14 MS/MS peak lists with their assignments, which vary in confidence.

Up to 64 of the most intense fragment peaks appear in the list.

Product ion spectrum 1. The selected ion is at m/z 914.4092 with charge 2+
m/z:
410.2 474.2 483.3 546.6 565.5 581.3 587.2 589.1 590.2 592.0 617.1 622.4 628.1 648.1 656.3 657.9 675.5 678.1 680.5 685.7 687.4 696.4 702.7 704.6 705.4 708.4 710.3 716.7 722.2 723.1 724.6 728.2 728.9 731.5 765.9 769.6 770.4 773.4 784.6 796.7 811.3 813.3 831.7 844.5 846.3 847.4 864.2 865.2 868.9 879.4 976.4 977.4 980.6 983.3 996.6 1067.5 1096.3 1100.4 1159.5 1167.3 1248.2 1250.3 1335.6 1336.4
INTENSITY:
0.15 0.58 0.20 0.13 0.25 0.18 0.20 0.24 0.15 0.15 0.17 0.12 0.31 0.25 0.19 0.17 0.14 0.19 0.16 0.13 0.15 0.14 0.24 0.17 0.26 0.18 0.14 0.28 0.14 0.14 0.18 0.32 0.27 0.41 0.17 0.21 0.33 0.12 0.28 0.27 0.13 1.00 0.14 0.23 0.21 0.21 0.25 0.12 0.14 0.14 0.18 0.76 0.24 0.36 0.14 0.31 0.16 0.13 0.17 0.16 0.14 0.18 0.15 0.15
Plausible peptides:
  YGGNTSC[Carbamidomethyl]IEMQIANNR (prob. 0.90)
Calculated mass: 1826.8040 Da
Intensity explained: 11%
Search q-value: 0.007
Measured neutral mass: 1826.804 Da
Annotated peaks: 474.2 [y4], 587.2 [y5], 722.2 [b7-18], 723.1 [b7-17], 846.3 [y7], 1096.3 [b10-17], 1335.6 [y11]

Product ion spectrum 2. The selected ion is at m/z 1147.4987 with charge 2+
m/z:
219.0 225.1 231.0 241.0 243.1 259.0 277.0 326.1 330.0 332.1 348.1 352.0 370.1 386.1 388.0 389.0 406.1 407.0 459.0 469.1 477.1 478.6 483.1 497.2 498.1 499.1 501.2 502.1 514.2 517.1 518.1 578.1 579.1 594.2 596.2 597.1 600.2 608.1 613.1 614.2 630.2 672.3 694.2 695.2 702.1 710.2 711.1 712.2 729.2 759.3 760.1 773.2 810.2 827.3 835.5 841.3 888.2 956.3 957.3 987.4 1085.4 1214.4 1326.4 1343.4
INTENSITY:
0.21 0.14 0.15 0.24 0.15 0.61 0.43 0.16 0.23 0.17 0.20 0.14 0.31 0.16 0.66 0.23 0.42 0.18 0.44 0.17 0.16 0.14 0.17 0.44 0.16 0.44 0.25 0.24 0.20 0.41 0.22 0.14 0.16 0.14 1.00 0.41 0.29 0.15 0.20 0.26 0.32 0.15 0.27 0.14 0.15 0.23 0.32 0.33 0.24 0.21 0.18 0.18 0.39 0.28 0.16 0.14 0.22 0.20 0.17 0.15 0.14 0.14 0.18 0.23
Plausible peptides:
  QVDGNVDVEEEELEEEM[Oxidation]AIT (prob. 0.90)
Calculated mass: 2292.9791 Da
Intensity explained: 27%
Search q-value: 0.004
Measured neutral mass: 2292.983 Da
Annotated peaks: 326.1 [b3-17], 497.2 [b5-17], 498.1 [b5-17 M+1], 514.2 [b5], 596.2 [b6-17], 597.1 [b6-17 M+1], 613.1 [b6], 710.2 [b7-18], 810.2 [b8-17], 827.3 [b8], 956.3 [b9], 1085.4 [b10], 1214.4 [b11], 1326.4 [b12-17], 1343.4 [b12]

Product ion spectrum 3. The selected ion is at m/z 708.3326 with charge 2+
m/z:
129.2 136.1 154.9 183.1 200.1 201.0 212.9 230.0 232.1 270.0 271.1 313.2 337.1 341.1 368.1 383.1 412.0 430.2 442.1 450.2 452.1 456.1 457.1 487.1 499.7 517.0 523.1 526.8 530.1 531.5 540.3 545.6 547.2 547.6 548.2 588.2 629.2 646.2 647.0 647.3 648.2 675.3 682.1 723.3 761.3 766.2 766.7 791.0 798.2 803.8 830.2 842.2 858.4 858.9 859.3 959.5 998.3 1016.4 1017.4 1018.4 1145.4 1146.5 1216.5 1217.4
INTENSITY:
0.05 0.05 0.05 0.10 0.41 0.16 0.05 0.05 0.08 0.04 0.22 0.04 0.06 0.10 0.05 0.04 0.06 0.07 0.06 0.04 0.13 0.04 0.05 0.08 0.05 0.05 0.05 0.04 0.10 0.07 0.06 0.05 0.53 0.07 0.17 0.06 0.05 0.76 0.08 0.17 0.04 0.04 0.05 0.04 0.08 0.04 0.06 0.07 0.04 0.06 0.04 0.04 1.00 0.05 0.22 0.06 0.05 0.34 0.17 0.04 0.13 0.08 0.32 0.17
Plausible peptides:
  AQAEGTPDVPSMGR (prob. 0.99)
Calculated mass: 1414.6511 Da
Intensity explained: 63%
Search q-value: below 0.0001
Measured neutral mass: 1414.651 Da
Annotated peaks: 183.1 [b2-17], 200.1 [b2], 232.1 [y2], 271.1 [b3], 383.1 [b4-17], 450.2 [y4], 457.1 [b5], 530.1 [y5-17 or a6], 540.3 [b6-18], 547.2 [y5], 629.2 [y6-17], 646.2 [y6], 761.3 [y7], 858.4 [y8], 959.5 [y9], 998.3 [y10-18], 1016.4 [y10], 1017.4 [y10 M+1], 1145.4 [y11], 1146.5 [y11 M+1], 1216.5 [y12], 1217.4 [y12 M+1]

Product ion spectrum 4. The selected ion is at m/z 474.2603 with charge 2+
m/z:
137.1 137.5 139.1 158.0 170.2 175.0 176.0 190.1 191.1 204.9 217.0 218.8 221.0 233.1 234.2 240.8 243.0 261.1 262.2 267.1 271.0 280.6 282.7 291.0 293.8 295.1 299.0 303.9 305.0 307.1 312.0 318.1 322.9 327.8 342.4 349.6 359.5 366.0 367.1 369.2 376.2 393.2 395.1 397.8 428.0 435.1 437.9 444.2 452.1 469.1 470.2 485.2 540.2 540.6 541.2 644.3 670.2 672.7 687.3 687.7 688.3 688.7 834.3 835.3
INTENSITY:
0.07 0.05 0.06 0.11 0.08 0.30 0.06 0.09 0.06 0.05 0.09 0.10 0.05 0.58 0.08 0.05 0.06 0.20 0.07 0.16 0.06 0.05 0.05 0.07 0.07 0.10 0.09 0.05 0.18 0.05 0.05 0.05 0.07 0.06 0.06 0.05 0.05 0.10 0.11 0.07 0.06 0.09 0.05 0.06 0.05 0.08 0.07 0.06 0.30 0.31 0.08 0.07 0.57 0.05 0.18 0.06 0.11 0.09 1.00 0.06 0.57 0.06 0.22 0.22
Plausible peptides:
  LFFAFFR (prob. 0.99)
Calculated mass: 946.5065 Da
Intensity explained: 48%
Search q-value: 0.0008
Measured neutral mass: 946.506 Da
Annotated peaks: 158.0 [y1-17], 175.0 [y1], 233.1 [a2], 261.1 [b2], 305.0 [y2-17], 452.1 [y3-17], 469.1 [y3], 470.2 [y3 M+1], 540.2 [y4], 670.2 [y5-17], 687.3 [y5], 834.3 [y6]

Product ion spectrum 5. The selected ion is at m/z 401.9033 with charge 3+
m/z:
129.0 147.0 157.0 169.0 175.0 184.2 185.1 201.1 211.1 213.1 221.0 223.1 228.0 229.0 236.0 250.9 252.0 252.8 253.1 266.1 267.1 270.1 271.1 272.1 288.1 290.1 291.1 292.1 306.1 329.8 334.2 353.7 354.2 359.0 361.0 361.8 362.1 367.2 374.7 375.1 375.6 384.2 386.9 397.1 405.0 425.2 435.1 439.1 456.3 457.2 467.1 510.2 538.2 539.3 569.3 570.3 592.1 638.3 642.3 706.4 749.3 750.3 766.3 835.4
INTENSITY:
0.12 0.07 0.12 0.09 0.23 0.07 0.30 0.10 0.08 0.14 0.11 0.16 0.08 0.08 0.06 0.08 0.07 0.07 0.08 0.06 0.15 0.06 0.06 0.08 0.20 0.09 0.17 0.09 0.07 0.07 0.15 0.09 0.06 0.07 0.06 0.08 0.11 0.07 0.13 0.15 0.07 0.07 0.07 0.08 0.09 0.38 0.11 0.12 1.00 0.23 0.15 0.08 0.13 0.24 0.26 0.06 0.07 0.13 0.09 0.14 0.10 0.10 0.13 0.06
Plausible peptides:
  NPILQVNHLR (prob. 0.98)
Calculated mass: 1202.6884 Da
Intensity explained: 18%
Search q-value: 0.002
Measured neutral mass: 1202.688 Da
Annotated peaks: 157.0 [y1-18], 175.0 [y1], 271.1 [y2-17], 288.1 [y2], 425.2 [y3], 539.3 [y4], 638.3 [y5], 766.3 [y6]

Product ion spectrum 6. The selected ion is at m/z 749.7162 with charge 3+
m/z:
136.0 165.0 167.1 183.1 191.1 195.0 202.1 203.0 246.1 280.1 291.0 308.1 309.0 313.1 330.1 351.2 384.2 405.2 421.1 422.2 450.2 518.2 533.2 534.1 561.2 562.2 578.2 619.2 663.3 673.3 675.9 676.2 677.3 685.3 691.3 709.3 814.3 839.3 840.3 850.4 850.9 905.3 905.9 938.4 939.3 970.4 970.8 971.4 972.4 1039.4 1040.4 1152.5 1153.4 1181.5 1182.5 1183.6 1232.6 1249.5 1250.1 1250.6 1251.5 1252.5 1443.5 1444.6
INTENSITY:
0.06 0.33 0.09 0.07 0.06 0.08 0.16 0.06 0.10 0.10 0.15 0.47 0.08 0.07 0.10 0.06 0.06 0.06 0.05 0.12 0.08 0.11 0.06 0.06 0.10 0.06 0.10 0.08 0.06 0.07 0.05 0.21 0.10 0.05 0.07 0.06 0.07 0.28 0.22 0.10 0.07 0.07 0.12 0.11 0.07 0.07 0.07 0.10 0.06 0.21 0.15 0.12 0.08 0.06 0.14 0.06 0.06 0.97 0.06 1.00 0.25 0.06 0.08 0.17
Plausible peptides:
  FC[Carbamidomethyl]IQAAIGHPLTVYGTGGQTR (prob. 0.99)
Calculated mass: 2246.1266 Da
Intensity explained: 46%
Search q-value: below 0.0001
Measured neutral mass: 2246.127 Da
Annotated peaks: 136.0 [imm(Y)], 280.1 [a2], 291.0 [b2-17], 308.1 [b2], 421.1 [b3], 518.2 [y5], 561.2 [y17-18^3 or y17-17^3], 619.2 [y6], 663.3 [a6], 673.3 [b6-18], 676.2 [y7], 677.3 [y7 M+1], 691.3 [b6], 814.3 [y16^2], 839.3 [y8], 850.4 [y17^2], 938.4 [y9], 939.3 [y9 M+1], 1039.4 [y10], 1040.4 [y10 M+1], 1152.5 [y11], 1153.4 [y11 M+1], 1232.6 [y12-17], 1249.5 [y12], 1443.5 [y14]

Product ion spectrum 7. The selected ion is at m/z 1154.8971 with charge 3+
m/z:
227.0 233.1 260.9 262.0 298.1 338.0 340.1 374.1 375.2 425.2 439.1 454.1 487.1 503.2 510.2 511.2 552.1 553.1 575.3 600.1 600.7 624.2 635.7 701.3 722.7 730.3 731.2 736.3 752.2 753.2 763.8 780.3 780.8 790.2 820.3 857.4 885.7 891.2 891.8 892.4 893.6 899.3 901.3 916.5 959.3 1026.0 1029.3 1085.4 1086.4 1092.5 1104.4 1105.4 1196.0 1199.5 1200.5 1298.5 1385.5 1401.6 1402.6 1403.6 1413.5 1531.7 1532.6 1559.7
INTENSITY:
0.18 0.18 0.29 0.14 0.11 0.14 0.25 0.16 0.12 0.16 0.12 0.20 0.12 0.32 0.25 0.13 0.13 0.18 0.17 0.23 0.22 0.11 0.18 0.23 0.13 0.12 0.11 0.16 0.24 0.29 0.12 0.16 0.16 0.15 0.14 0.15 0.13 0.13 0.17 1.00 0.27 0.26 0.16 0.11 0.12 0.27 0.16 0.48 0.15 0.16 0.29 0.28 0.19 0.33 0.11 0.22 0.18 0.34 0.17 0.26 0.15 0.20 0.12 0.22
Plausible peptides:
  RPIEQGAFWNVNFPYLEPEAPDPEIVFC[Carbamidomethyl]K (prob. 0.90)
Calculated mass: 3461.6754 Da
Intensity explained: 42%
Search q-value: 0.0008
Measured neutral mass: 3461.669 Da
Annotated peaks: 454.1 [y3], 553.1 [y4], 600.1 [b10^2], 624.2 [b5], 701.3 [y12^2], 752.2 [b7], 780.8 [b13^2], 892.4 [y7], 899.3 [b8], 901.3 [b15-18^2], 1026.0 [y17^2], 1085.4 [b9], 1104.4 [y9], 1199.5 [b10], 1200.5 [b10 M+1], 1298.5 [b11], 1401.6 [y12], 1402.6 [y12 M+1], 1531.7 [a13], 1559.7 [b13]

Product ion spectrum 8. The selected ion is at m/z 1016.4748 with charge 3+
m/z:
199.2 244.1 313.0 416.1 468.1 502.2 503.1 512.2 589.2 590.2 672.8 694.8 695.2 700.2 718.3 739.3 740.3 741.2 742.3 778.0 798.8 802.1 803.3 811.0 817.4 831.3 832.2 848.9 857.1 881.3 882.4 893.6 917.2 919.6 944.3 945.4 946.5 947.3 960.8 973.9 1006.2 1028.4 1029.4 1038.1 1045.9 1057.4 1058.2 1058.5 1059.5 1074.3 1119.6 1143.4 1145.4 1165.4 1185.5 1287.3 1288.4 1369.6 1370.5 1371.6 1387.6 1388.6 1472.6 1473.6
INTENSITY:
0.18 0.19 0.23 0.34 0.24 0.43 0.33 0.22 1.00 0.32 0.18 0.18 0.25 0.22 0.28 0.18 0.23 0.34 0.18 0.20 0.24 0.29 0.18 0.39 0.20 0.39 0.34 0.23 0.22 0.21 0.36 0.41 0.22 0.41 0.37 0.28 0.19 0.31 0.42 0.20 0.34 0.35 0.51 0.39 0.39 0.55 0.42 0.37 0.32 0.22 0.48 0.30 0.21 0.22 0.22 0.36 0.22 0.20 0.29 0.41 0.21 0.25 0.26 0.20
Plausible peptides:
  SRIEANC[Carbamidomethyl]IIQDSLLM[Oxidation]GSDFYESPTER (prob. 0.99)
Calculated mass: 3046.4012 Da
Intensity explained: 40%
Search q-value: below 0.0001
Measured neutral mass: 3046.403 Da
Annotated peaks: 244.1 [b2], 416.1 [b7^2], 468.1 [b4-18], 502.2 [y4], 589.2 [y5], 590.2 [y5 M+1], 694.8 [b12^2], 700.2 [y6-18], 718.3 [y6], 798.8 [b14-17^2 or b14-18^2], 831.3 [b7], 881.3 [y7], 944.3 [b8], 945.4 [b8 M+1], 1028.4 [y8], 1057.4 [b9], 1143.4 [y9], 1165.4 [b20^2], 1185.5 [b10], 1287.3 [y11], 1288.4 [y11 M+1], 1369.6 [b12-18], 1370.5 [b12-17], 1387.6 [b12]

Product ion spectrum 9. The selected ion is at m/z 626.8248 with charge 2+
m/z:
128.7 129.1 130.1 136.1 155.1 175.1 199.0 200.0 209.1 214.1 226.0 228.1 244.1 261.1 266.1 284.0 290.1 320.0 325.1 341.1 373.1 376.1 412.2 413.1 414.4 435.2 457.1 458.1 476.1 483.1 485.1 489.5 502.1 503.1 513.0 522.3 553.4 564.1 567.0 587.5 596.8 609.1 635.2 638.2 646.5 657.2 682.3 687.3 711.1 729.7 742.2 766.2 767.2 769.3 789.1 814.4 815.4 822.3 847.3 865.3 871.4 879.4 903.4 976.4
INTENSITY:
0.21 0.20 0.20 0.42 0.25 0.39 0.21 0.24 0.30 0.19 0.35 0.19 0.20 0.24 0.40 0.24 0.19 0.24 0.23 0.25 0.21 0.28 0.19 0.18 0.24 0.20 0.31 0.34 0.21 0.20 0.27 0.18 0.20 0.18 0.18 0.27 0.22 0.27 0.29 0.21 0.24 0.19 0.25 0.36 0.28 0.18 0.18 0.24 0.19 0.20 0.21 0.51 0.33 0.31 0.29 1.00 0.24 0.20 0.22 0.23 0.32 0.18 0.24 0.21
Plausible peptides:
  HQDWAQILNK (prob. 0.90)
Calculated mass: 1251.6360 Da
Intensity explained: 16%
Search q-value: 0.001
Measured neutral mass: 1251.635 Da
Annotated peaks: 129.1 [y1-18], 244.1 [y2-17], 261.1 [y2], 266.1 [b2], 567.0 [b4], 638.2 [b5], 766.2 [b6], 767.2 [b6 M+1], 879.4 [b7]

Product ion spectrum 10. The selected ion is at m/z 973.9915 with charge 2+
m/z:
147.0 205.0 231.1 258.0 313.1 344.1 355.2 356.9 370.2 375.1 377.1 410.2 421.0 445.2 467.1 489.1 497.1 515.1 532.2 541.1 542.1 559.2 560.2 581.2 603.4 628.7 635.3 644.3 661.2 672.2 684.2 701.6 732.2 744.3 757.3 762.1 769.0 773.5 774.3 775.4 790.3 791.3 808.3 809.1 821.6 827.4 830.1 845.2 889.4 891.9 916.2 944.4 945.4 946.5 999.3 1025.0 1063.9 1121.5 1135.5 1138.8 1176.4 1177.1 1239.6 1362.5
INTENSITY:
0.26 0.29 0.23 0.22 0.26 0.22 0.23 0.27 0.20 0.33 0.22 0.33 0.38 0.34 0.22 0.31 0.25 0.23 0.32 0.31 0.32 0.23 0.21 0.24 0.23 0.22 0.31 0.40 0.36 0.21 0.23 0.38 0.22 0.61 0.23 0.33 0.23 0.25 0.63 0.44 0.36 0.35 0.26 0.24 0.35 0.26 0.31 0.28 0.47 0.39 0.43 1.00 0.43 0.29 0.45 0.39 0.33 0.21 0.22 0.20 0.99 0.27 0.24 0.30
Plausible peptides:
  TETPMDTNIGIIATDVQK (prob. 0.90)
Calculated mass: 1945.9667 Da
Intensity explained: 21%
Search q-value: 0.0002
Measured neutral mass: 1945.968 Da
Annotated peaks: 147.0 [y1], 231.1 [b2], 258.0 [y2-17], 489.1 [y4], 542.1 [b5-18], 661.2 [y6], 757.3 [y7-17], 774.3 [y7], 808.3 [y15^2], 944.4 [y9], 945.4 [y9 M+1]

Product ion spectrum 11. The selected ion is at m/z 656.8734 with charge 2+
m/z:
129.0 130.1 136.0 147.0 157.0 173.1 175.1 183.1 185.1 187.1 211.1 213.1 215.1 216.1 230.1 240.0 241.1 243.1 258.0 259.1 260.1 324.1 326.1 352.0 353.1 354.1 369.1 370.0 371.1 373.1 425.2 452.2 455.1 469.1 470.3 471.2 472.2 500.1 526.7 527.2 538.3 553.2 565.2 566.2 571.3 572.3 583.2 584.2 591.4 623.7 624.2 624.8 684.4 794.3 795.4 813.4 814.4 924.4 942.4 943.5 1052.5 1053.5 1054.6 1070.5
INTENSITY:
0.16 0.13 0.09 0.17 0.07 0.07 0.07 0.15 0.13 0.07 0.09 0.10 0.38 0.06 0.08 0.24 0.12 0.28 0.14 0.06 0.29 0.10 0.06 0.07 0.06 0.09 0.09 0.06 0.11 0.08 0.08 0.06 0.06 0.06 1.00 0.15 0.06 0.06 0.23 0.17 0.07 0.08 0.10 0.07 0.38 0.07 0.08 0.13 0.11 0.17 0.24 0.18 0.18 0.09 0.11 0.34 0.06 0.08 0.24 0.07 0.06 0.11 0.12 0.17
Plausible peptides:
  IEQEELTPILK (prob. 0.99)
Calculated mass: 1311.7286 Da
Intensity explained: 55%
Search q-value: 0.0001
Measured neutral mass: 1311.732 Da
Annotated peaks: 129.0 [y1-18], 147.0 [y1], 215.1 [a2], 243.1 [b2], 260.1 [y2], 354.1 [b3-17], 371.1 [b3], 373.1 [y3], 452.2 [y4-18], 470.3 [y4], 471.2 [y4 M+1], 500.1 [b4], 553.2 [y5-18], 571.3 [y5], 572.3 [y5 M+1], 591.4 [y10-18^2], 684.4 [y6], 795.4 [y7-18], 813.4 [y7], 814.4 [y7 M+1], 924.4 [y8-18], 942.4 [y8], 943.5 [y8 M+1], 1052.5 [y9-18], 1053.5 [b9], 1070.5 [y9]

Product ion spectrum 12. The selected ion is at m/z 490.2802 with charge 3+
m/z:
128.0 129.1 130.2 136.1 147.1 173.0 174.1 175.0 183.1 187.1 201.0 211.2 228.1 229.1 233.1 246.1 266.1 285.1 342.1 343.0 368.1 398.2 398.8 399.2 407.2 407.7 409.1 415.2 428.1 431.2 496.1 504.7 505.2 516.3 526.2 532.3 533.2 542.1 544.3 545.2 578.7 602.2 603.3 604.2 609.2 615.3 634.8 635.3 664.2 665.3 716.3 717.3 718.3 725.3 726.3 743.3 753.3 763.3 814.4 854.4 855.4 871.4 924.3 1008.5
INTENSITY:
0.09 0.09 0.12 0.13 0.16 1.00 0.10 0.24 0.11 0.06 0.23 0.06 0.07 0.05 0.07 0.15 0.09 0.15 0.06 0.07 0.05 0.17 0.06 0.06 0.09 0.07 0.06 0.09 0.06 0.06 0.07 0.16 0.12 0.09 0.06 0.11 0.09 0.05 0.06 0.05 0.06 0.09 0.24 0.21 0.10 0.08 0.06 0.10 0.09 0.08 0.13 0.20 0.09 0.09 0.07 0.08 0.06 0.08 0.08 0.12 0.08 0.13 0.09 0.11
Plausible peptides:
  SILFHQQVGNVVK (prob. 0.99)
Calculated mass: 1467.8198 Da
Intensity explained: 41%
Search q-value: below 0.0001
Measured neutral mass: 1467.819 Da
Annotated peaks: 147.1 [y1], 173.0 [a2], 183.1 [b2-18], 201.0 [b2], 228.1 [y2-18], 246.1 [y2], 504.7 [y9^2], 516.3 [y5], 578.7 [y10^2], 603.3 [b11-18^2], 615.3 [y6], 635.3 [y11^2], 743.3 [y7], 854.4 [b7], 855.4 [b7 M+1], 871.4 [y8], 1008.5 [y9]

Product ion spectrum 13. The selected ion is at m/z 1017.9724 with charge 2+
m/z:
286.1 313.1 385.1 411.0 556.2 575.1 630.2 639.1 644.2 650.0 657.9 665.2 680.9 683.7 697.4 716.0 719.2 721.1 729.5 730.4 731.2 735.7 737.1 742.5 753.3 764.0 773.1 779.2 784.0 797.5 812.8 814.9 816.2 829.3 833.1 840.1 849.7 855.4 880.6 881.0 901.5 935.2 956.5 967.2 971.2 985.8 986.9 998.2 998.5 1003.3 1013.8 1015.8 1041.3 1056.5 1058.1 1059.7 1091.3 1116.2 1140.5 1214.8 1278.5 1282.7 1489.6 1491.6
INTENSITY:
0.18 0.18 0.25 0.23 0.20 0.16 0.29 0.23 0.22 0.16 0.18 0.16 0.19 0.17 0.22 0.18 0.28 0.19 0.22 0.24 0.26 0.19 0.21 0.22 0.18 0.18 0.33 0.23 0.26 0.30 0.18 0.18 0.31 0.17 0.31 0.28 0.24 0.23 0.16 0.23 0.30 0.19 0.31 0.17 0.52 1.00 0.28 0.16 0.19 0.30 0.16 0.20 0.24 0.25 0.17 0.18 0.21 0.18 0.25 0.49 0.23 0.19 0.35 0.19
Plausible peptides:
  VWM[Oxidation]LPNTAGC[Carbamidomethyl]QTAEDAVR (prob. 0.60)
  none of these (prob. 0.40)
Measured neutral mass: 2033.930 Da
Annotated peaks: 286.1 [b2], 729.5 [a6], 901.5 [a8], 1278.5 [y12], 1489.6 [y14]

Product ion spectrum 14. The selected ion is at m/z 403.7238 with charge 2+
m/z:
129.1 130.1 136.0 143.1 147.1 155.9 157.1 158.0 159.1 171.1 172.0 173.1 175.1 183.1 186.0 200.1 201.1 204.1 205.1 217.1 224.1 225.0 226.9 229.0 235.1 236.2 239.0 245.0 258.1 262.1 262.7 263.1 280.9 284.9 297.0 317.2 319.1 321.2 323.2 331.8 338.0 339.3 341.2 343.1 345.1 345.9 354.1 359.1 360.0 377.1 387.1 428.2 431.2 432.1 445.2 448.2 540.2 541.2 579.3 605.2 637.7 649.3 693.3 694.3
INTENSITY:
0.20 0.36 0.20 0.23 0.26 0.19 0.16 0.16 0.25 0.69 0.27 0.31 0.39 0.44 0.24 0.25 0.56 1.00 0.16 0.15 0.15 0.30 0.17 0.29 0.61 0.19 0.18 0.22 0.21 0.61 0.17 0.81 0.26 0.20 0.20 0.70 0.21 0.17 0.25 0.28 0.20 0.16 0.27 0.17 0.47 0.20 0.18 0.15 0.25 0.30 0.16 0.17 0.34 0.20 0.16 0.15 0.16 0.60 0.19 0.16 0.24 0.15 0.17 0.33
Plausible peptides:
  IDFNIGK (prob. 0.99)
Calculated mass: 805.4334 Da
Intensity explained: 20%
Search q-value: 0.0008
Measured neutral mass: 805.433 Da
Annotated peaks: 147.1 [y1], 186.0 [y2-18], 201.1 [a2], 204.1 [y2], 229.0 [b2], 317.2 [y3], 431.2 [y4], 693.3 [y6]

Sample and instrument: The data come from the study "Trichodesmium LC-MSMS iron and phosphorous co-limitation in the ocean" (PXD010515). The sample material stems from Trichodesmium erythraeum IMS101. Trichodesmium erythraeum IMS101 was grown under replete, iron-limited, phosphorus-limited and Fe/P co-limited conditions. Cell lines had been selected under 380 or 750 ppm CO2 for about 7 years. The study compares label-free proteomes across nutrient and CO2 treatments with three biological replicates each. The sample: strain: IMS101. Proteins were subjected to digestion with trypsin. Analysis was carried out on Orbitrap Fusion. Expect fragment mass errors of up to 0.5 m/z.